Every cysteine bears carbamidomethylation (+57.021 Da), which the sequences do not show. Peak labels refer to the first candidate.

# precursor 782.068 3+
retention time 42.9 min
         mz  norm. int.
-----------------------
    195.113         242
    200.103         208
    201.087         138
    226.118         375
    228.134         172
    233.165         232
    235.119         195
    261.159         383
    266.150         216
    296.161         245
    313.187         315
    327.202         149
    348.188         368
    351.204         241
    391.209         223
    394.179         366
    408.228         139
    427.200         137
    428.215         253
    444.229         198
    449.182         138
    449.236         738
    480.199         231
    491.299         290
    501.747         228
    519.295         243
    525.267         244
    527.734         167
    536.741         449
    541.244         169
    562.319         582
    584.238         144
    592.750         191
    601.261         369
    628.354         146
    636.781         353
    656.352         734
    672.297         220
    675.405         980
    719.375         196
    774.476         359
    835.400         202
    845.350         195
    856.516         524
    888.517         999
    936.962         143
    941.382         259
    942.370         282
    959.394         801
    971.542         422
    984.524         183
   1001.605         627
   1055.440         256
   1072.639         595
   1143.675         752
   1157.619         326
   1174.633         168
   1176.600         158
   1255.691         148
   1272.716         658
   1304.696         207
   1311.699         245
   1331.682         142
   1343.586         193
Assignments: b2 = 200.103 | internal EA = 201.087 | internal NL = 228.134 | y2 = 261.159 | b3-17 = 296.161 | b3 = 313.187 | internal LNV = 327.202 | y3 = 348.188 | b4-17 = 427.200 | internal NLEA = 428.215 | b4 = 444.229 | y4 = 449.236 | b5-18 = 541.244 | y5 = 562.319 | y12-17(2+) = 628.354 | y6 = 675.405 | y7 = 774.476 | b8 = 845.350 | y8 = 888.517 | b9-18 = 941.382 | b9-17 = 942.370 | b9 = 959.394 | y9 = 1001.605 | b10-17 = 1055.440 | y10 = 1072.639 | y11 = 1143.675 | y12-17 = 1255.691 | y12 = 1272.716 | b13 = 1343.586
Possible sequences:
1. QALMDN[Deamidated]GNNLEAALNVLLTSNK [80%]
2. QALMDNGN[Deamidated]NLEAALNVLLTSNK [15%]
The doubt is over which residue is modified.
Protein match: Tudor domain-containing protein 3 (TDRD3, Q9H7E2) | Taxon: Homo sapiens

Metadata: Sample: Homo sapiens. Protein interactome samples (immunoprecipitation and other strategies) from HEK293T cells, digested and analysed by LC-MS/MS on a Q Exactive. Sample conditions: strain: HEK293T; material: cells; treatment: control immunoprecipitation. Digestion: trypsin. Which fragmentation method? HCD.